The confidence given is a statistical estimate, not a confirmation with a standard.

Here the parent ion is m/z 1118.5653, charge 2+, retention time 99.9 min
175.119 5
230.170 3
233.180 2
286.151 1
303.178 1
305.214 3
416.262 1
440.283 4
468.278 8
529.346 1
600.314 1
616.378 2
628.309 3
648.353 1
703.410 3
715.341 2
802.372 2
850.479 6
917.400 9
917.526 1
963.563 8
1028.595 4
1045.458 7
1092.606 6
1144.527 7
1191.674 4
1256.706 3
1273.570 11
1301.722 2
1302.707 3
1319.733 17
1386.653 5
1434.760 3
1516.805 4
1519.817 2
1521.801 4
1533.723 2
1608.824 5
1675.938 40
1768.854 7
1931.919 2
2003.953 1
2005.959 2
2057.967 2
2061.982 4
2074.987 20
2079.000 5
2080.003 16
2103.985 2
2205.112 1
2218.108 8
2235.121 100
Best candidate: [TMTpro]-YC[Carbamidomethyl]SSDQVEIFSSLLQR, probability 0.99
Modifications: a TMTpro tag on the N-terminus and carbamidomethylation on C2
Error: -0.3 ppm
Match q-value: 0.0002
Precursor neutral mass: 2235.116 Da
Residues the ladder does not order: none
What each peak is:
175.119 5 y1
230.170 3 none
233.180 2 none
286.151 1 y2-17
303.178 1 y2
305.214 3 whole tag
416.262 1 y3
440.283 4 a1
468.278 8 b1
529.346 1 y4
600.314 1 a2
616.378 2 y5
628.309 3 b2
648.353 1 none
703.410 3 y6
715.341 2 b3
802.372 2 b4
850.479 6 y7
917.400 9 b5
917.526 1 none
963.563 8 y8
1028.595 4 none
1045.458 7 b6
1092.606 6 y9
1144.527 7 b7
1191.674 4 y10
1256.706 3 none
1273.570 11 b8
1301.722 2 y11-18
1302.707 3 y11-17
1319.733 17 y11
1386.653 5 b9
1434.760 3 y12
1516.805 4 none
1519.817 2 none
1521.801 4 y13
1533.723 2 b10
1608.824 5 y14
1675.938 40 none
1768.854 7 y15
1931.919 2 none
2003.953 1 none
2005.959 2 none
2057.967 2 none
2061.982 4 none
2074.987 20 none
2079.000 5 none
2080.003 16 none
2103.985 2 none
2205.112 1 none
2218.108 8 none
2235.121 100 none

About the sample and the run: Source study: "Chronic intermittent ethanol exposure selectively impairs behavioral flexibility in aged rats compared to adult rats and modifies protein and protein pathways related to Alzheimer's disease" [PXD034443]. Source organism: Rattus norvegicus. Recorded for this sample: material: hippocampus; time: young adult (8 weeks old at start); tmt mix: ethanol gavage and water gavage rats; fraction: 6. The protein sample was treated with trypsin for digestion. The data come from Q Exactive HF.